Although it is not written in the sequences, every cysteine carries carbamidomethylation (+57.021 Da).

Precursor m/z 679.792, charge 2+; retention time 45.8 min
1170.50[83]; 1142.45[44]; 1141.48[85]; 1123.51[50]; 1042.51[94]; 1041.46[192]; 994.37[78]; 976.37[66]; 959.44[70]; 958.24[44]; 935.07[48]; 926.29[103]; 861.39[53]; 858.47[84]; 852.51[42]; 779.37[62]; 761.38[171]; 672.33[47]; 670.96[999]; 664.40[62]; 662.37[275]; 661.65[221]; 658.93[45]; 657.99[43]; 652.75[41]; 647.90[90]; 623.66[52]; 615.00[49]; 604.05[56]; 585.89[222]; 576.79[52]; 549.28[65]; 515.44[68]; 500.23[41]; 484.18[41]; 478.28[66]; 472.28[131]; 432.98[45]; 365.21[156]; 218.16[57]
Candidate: STEDM[+15.9949]DDALFAK (confidence 99%)
Modified residues: oxidation on M5
Molecular formula: C56H87N13O24S
Explained intensity: 63%
Backbone bonds with an ion: 9 of 11
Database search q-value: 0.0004
Protein: Exoribonuclease 2 (rnb, Q8X7D6)
Taxon: Escherichia coli
Measured neutral mass: 1357.569 Da
Specificity: one end was not made by the enzyme
Stretches of unproven order: S1-T2, A11-K12
Assignments:
y2: 218.16
y3: 365.21
y4: 478.28
y5: 549.28
y6: 664.40
y7: 779.37
y8: 926.29
y9: 1041.46
y10: 1170.50
y10(2+): 585.89
b9: 994.37
b10: 1141.48
y7-H2O: 761.38
y10-H2O(2+): 576.79
b9-H2O: 976.37
b10-H2O: 1123.51
precursor-H2O(2+): 670.96
y9 iso1: 1042.51
b10 iso1: 1142.45

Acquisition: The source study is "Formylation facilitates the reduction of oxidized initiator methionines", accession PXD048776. The sample under study is from Escherichia coli. The proteins were cleaved with trypsin. Spectra were acquired by CID fragmentation. Fragment m/z values are accurate only to about 0.5.